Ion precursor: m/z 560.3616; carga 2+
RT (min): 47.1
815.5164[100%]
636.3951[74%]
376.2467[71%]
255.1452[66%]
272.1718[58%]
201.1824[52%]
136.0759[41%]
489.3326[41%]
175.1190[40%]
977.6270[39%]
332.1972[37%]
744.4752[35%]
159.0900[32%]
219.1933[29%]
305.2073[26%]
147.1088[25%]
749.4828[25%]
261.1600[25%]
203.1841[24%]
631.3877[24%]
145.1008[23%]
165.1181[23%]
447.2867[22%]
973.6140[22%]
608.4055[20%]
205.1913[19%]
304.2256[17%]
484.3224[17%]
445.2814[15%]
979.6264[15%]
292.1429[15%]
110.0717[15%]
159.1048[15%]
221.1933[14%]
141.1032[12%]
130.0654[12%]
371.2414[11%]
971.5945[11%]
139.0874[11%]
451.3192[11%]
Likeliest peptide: [+304.2054]-ALFIVPR, high
PTMs: an iTRAQ 8-plex tag on the N-terminus; Molecular formula: C47[13C]7H90N13[15N]O11; Cleavages seen: 6 of 6; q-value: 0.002; Precursor neutral mass: 1118.709 Da; Residues the ladder does not order: none
Peak labels: y1 = 175.12, y2-NH3 = 255.15, internal-LF = 261.16, y2 = 272.17, y3 = 371.24, b1 = 376.25, y4 = 484.32, b2 = 489.33, a3 = 608.41, y5 = 631.39, b3 = 636.40, y6 = 744.48, b4 = 749.48

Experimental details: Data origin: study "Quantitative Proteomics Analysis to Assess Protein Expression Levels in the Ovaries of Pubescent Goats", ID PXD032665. The sample comes from Capra hircus. Experimental condition: strain: Anhui white goat; material: ovary; itraq mix: prepubertal and pubertal ovaries. Digestion enzyme: trypsin. The measurements were made on Q Exactive HF.